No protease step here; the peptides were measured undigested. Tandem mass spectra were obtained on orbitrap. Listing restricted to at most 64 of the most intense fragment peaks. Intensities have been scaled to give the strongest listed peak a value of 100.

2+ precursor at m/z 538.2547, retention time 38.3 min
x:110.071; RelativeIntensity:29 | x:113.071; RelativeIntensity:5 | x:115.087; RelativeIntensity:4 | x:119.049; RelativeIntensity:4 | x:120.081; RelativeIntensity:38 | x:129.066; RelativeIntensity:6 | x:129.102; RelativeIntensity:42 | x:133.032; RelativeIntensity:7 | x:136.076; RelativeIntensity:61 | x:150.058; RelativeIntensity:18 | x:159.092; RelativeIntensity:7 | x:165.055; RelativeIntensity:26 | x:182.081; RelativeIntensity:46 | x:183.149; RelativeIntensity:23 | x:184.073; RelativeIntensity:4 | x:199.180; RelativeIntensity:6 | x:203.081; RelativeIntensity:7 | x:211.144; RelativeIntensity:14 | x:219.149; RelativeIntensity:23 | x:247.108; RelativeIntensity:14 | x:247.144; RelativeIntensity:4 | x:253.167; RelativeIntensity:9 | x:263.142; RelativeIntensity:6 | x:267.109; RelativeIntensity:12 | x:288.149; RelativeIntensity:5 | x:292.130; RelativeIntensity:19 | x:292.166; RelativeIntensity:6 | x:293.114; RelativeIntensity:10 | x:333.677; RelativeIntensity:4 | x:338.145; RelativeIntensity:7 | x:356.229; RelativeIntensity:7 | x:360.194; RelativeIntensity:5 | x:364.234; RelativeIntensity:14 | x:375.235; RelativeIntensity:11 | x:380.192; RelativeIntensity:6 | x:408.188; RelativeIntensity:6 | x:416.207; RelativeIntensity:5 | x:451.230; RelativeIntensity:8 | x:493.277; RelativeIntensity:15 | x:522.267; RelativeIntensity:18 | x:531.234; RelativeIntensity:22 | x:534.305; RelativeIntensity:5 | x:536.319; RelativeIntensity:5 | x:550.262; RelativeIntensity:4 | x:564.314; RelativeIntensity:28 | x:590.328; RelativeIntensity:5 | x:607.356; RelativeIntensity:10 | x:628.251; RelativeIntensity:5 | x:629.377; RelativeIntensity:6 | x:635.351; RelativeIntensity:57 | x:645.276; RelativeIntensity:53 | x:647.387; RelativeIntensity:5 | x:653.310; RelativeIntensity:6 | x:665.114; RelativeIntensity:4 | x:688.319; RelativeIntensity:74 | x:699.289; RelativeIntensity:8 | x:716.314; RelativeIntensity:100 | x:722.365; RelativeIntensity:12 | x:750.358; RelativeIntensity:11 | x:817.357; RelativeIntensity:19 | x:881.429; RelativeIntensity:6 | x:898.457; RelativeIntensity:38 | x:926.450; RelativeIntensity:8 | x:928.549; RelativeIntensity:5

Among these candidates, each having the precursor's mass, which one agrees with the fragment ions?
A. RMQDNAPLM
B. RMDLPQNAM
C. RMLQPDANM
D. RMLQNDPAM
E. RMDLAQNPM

RMQDNAPLM, option A.

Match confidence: high
Fragment assignments:
  150.058 y1
  263.142 y2
  288.149 b2
  360.194 y3
  416.207 b3
  531.234 b4
  628.251 b5-NH3
  645.276 b5
  688.319 a6
  699.289 b6-NH3
  716.314 b6
  898.457 a8
  926.450 b8